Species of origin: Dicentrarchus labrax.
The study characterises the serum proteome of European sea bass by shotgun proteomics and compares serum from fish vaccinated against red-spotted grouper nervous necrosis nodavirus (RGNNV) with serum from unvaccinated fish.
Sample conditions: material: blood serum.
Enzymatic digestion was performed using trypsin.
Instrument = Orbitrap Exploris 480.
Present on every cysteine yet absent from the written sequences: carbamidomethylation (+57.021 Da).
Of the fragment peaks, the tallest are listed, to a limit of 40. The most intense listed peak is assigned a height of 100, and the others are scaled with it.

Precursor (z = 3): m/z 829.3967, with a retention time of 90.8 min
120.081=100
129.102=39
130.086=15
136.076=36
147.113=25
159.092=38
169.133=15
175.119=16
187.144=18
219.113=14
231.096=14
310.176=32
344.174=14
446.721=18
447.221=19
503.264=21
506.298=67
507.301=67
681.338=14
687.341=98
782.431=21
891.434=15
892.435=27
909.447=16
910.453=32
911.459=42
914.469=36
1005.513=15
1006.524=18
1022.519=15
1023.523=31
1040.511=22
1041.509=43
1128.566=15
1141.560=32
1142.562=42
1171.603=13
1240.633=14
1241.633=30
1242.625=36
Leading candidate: SKFYESWLWMDVNLPSQAER
Confidence in the match: 0.90
Calculated mass: 2485.1736 Da | Precursor error: -2.2 ppm | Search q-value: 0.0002 | Protein: Complement component c3b, tandem duplicate 1 (LOC127354096, A0A8C4GSL5) | Protein's organism: Dicentrarchus labrax | Residues the ladder does not order: S1-L8, W9-M10, D11-V12, N13-L14, P15-E19
Ions assigned:
175.119	y1
687.341	y6
344.174	y6 2+
914.469	y8
1128.566	y10
1041.509	b8
120.081	imm. F
136.076	imm. Y
159.092	imm. W